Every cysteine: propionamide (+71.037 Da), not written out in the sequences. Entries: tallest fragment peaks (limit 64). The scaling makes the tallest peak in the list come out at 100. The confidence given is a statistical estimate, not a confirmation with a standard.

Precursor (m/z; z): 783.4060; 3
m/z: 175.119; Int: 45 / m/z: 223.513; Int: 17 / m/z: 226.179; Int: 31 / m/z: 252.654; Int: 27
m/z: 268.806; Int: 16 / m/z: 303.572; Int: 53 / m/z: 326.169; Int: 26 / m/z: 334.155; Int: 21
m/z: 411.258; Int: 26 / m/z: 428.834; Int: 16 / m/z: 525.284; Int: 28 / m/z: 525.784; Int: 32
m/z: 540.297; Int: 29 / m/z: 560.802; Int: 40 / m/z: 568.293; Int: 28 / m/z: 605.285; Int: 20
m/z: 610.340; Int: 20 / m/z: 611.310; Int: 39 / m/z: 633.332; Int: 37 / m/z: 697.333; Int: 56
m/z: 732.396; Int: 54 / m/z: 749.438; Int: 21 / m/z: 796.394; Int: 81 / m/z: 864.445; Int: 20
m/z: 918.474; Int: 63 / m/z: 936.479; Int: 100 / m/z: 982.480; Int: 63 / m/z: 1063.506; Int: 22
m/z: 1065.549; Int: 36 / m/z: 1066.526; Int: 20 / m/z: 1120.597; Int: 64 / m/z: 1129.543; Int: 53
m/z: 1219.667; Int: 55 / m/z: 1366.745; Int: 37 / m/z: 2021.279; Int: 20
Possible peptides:
1. DRPIEPLDLAVFWVEFVM[+15.9949]R: confident, 99%
Modifications: oxidation on M18; Molecular formula: C110H166N26O29S; Mass error: -3.1 ppm; Intensity explained: 70%; Cleavages seen: 10 of 18
Fragment assignments: y1+ at 175.119; int PLD at 326.169; int FW at 334.155; b9++ at 525.284; b9++ M+1 at 525.784; b10++ at 560.802; y4+ at 568.293; b11++ at 610.340; b5+ at 611.310; y5-CH4SO+ at 633.332; y5+ at 697.333; y6+ at 796.394; b8-H2O+ at 918.474; b8+ at 936.479; y7+ at 982.480; y8-CH4SO+ at 1065.549; b10+ at 1120.597; y8+ at 1129.543; b11+ at 1219.667; b12+ at 1366.745

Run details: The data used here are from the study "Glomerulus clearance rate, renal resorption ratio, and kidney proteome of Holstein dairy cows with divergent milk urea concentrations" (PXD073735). Origin (species): Bos taurus. Recorded for this sample: strain: German Holstein; material: kidney cortex and medulla; medium: total mixed ration, 15% crude protein. Enzyme used for proteolysis: trypsin. Acquisition was done on Q Exactive HF.